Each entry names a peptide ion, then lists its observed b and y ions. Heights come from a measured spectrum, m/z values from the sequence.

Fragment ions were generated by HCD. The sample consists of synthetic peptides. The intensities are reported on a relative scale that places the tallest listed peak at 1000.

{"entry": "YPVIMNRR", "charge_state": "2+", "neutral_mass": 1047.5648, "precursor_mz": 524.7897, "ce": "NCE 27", "mass": [175.119,261.123,331.220,345.197,360.192,394.732,443.258,473.276,576.303,689.388,788.456,874.460,885.509], "I": [325,225,38,25,162,88,1000,75,137,137,125,188,38], "label": ["y1+","b2+","y2+","y5++","b3+","y6++","y7++","b4+","y4+","y5+","y6+","b7+","y7+"]}

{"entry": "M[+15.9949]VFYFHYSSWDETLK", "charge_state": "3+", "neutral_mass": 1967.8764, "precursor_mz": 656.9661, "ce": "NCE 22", "mass": [147.113,247.111,394.180,421.189,502.720,546.236,564.764,605.314,633.293,706.828,788.359,791.393,841.370,861.894,878.425,911.428,965.457,1128.521], "I": [47,186,93,70,58,23,23,23,70,128,267,23,12,1000,81,128,140,81], "label": ["y1+","b2+","b3+","b6++","b7++","b8++","y9++","y5+","y10++","y11++","y12++","y6+","b6+","y13++","y7+","y14++","y8+","y9+"]}

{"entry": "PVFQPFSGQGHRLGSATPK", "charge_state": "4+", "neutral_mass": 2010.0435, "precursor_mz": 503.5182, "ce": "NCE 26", "mass": [147.113,197.128,244.166,341.861,344.197,403.555,432.565,472.255,483.778,503.282,503.597,512.288,513.939,569.308,576.318,589.969,604.828,605.648,648.344,716.377,721.879,770.405,834.434], "I": [10,120,120,20,50,40,70,540,30,110,40,140,240,130,70,10,310,30,1000,30,110,320,10], "label": ["y1+","b2+","y2+","y10+++","b3+","y12+++","y13+++","b4+","y9++","y5+","b14+++","y10++","y15+++","b5+","y11++","b17+++","y12++","y17+++","y13++","b6+","y14++","y15++","y16++"]}

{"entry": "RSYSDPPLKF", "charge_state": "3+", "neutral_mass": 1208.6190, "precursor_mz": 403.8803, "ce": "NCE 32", "mass": [166.086,244.140,252.663,294.181,301.189,407.204,407.265,494.236,504.318,601.371,609.263,706.315], "I": [130,100,30,460,170,240,60,230,370,350,1000,20], "label": ["y1+","b2+","y4++","y2+","y5++","b3+","y3+","b4+","y4+","y5+","b5+","b6+"]}

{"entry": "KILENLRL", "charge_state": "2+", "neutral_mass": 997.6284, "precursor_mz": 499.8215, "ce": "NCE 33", "mass": [242.186,355.270,401.287,434.274,515.330,644.373,757.457,870.541], "I": [50,20,20,10,90,300,1000,390], "label": ["b2+","b3+","y3+","b7++","y4+","y5+","y6+","y7+"]}

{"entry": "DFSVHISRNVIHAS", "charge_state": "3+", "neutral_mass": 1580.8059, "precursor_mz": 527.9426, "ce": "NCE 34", "mass": [106.050,177.087,214.119,263.103,314.146,350.135,442.241,498.783,567.312,578.299,616.847,634.841,660.363,703.370,738.889,796.442,883.474,996.559], "I": [970,440,50,480,480,270,200,250,1000,560,330,310,940,170,80,80,130,80], "label": ["y1+","y2+","y4++","b2+","y3+","b3+","y8++","y9++","y10++","b10++","y11++","b11++","y12++","b12++","b13++","y7+","y8+","y9+"]}

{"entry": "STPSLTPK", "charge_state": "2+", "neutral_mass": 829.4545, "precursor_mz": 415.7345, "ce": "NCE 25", "mass": [189.087,244.166,321.695,345.213,372.219,458.297,545.329,642.382], "I": [190,50,1000,20,10,20,60,380], "label": ["b2+","y2+","y6++","y3+","y7++","y4+","y5+","y6+"]}